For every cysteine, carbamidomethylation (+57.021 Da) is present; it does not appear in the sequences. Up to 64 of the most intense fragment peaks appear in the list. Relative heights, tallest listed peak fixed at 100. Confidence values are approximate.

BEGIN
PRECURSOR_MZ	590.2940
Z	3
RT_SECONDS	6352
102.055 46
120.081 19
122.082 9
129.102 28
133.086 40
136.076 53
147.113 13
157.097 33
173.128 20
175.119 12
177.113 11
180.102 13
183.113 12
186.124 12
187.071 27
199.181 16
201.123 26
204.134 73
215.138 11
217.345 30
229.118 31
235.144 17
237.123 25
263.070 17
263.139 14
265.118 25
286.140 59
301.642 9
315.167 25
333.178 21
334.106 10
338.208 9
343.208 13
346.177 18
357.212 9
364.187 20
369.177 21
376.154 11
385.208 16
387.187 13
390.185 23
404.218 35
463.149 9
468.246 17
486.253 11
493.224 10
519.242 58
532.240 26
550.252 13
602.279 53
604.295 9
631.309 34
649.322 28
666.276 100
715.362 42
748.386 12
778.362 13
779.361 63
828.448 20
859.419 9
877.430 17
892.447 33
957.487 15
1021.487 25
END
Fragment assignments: 147.113 y(1), 204.134 y(2), 333.178 y(3), 404.218 y(4), 519.242 y(5), 666.276 y(6), 779.361 y(7), 390.185 y(7)²⁺, 892.447 y(8), 1021.487 y(9), 157.097 b(2), 286.140 b(3), 385.208 b(4), 486.253 b(5), 649.322 b(6), 748.386 b(7), 877.430 b(8), 186.124 y(2)-H2O, 315.167 y(3)-H2O, 387.187 y(4)-NH3, 602.279 y(6)-CH4SO, 715.362 y(7)-CH4SO, 828.448 y(8)-CH4SO, 957.487 y(9)-CH4SO, 468.246 b(5)-H2O, 631.309 b(6)-H2O, 859.419 b(8)-H2O, 129.102 a(2), 357.212 a(4), 173.128 internal-VT-CO, 183.113 internal-VT-H2O, 187.071 internal-GE, 201.123 internal-VT, 229.118 internal-EV, 235.144 internal-YV-CO, 237.123 internal-TY-CO, 263.070 internal-M[Oxidation]D, 263.139 internal-YV, 265.118 internal-TY, 334.106 internal-M[Oxidation]DA, 346.177 internal-VTY-H2O, 364.187 internal-VTY, 376.154 internal-LM[Oxidation]D, 463.149 internal-M[Oxidation]DAE, 102.055 imm E, 136.076 imm Y
Matches: {"VGEVTYVELLM[Oxidation]DAEGK": "high, 99%"}
Calculated mass: 1767.8601 Da
Matched intensity: 82%
Protein match: Heterogeneous nuclear ribonucleoprotein M (HNRNPM, P52272)
Organism: Homo sapiens
Observed mass: 1767.860 Da
Order not shown by the fragments: V1-G2

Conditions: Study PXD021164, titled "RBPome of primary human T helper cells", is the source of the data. This sample is of Homo sapiens origin. Experimental condition: material: CD4+ T helper cells (TH0 culture); treatment: UV crosslinking; extract: oligo-dT RNA interactome capture eluate, RNase treated. The proteins underwent trypsin digestion. These are HCD spectra acquired on Q Exactive HF.